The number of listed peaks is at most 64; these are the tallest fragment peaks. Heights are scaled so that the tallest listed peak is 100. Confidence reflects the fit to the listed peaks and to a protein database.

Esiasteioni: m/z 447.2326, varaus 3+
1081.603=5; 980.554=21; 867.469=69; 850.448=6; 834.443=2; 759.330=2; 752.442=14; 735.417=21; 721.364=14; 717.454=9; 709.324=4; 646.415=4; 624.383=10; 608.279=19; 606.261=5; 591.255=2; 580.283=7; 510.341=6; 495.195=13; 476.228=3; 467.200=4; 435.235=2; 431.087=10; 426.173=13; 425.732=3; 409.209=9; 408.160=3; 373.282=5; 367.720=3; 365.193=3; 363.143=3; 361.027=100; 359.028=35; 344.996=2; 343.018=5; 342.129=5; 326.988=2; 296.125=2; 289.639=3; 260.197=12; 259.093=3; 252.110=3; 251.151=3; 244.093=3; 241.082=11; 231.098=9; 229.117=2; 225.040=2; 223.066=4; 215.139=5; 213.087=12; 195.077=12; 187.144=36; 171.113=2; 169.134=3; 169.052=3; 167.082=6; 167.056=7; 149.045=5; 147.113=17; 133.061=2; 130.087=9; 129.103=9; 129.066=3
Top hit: EETLDQNHILK
Reliability: 0.99
Molecular formula: C57H94N16O21
Calculated monoisotopic mass: 1338.6779 Da
Mass error: -1.5 ppm
Bonds covered: 9 of 10
Measured neutral mass: 1338.676 Da
What each peak is: {"y1-18": 129.103, "y1-17": 130.087, "y1": 147.113, "y3^2": 187.144, "internal TL": 215.139, "internal LD": 229.117, "a2": 231.098, "b2-18": 241.082, "internal DQ": 244.093, "internal HI": 251.151, "internal NH": 252.110, "b2": 259.093, "y2": 260.197, "b3-18": 342.129, "internal NHI": 365.193, "y3": 373.282, "internal DQNH": 495.195, "y4": 510.341, "y5": 624.383, "y6-17": 735.417, "y6": 752.442, "y7-17": 850.448, "y7": 867.469, "y8": 980.554, "y9": 1081.603}

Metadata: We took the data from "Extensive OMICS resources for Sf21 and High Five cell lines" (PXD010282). Organisms in this study: Spodoptera frugiperda and Trichoplusia ni. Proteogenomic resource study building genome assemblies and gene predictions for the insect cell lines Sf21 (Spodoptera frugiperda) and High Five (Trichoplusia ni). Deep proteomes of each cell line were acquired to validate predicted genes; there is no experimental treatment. The sample: strain: High Five; material: cells; extract: tryptic peptides, high pH reversed-phase prefractionated; method: MaxQuant Andromeda peak list, HCD FTMS. Enzyme used for proteolysis: trypsin. Processing: isotope clusters collapsed and converted to charge 1; other peaks left as measured.